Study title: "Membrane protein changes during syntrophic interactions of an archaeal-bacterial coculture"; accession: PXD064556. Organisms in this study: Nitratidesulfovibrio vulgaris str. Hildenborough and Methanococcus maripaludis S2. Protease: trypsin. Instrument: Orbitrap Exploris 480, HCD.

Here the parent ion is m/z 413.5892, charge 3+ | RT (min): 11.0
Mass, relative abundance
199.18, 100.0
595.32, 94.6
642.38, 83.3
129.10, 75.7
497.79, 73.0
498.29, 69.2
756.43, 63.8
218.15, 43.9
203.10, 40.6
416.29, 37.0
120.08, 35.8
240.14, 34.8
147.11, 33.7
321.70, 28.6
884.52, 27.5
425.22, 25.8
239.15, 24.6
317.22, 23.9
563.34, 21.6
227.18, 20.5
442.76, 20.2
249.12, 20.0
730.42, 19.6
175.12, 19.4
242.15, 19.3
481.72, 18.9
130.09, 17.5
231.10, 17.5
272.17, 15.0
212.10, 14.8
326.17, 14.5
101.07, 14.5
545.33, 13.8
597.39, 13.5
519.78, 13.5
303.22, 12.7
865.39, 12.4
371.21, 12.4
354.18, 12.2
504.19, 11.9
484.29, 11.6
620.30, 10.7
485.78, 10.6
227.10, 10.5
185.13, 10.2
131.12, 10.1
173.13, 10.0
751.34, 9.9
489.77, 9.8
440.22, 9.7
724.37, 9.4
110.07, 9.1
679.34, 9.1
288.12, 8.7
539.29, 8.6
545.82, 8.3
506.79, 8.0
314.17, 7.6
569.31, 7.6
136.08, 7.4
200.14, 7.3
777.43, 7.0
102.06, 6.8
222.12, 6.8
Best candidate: LLQKNPEVVAK (secure, 99%)
Modified residues: none; Error: +5.1 ppm; Explained intensity: 59%; Bonds covered: 10 of 10; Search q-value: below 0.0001; Organism: Nitratidesulfovibrio vulgaris; Residues whose order the peaks leave open: none
Explained peaks: 147.11: y1 | 218.15: y2 | 317.22: y3 | 416.29: y4 | 545.33: y5 | 642.38: y6 | 321.70: y6++ | 756.43: y7 | 884.52: y8 | 442.76: y8++ | 506.79: y9++ | 563.34: y10++ | 227.18: b2 | 129.10: y1-H2O | 130.09: y1-NH3 | 200.14: y2-H2O | 497.79: y9-H2O++ | 498.29: y9-NH3++ | 199.18: a2 | 212.10: int NP | 227.10: int PE | 242.15: int LQ | 326.17: int PEV | 371.21: int QKN | 440.22: int NPEV | 484.29: int LQKN | 101.07: Imm-Q | 102.06: Imm-E